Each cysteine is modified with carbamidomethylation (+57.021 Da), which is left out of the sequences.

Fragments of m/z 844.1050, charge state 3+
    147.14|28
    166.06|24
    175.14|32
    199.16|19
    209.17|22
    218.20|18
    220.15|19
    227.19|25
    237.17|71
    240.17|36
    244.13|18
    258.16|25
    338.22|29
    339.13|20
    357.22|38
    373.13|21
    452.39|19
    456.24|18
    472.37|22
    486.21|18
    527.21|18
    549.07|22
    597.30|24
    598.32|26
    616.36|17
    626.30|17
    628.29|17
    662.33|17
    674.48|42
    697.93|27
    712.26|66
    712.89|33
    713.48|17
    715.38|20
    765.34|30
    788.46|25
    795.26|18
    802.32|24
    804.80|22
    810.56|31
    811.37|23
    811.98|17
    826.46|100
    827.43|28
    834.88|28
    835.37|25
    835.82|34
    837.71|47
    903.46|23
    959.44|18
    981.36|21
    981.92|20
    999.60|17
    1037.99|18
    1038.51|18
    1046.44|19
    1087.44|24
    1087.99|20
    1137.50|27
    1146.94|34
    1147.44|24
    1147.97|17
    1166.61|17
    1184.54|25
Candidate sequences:
1) EKVVLSESVQVEKGDTEQEIQR: 90%
Modifications: none | Formula: C106H180N30O41 | Calculated monoisotopic mass: 2529.2922 Da | Source protein: Periplakin (PPL, O60437) | Species: Homo sapiens
Identified fragments:
357.22 → b3
240.17 → b2-H2O
175.14 → y1
1137.50 → y20²⁺
258.16 → b2
1087.44 → y19²⁺
802.32 → y6
903.46 → y7
981.36 → y17²⁺
452.39 → y7²⁺
1037.99 → y18²⁺
456.24 → b4
527.21 → y4-H2O
486.21 → b13³⁺ or b9²⁺

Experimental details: Source organism: Homo sapiens. Conditions of this sample: material: cervical cytology cells (ThinPrep liquid-based sample); method: Orbitrap Fusion Lumos, DDA. Proteins were proteolysed with trypsin. Fragments were measured at unit resolution, so match them within 0.5 m/z.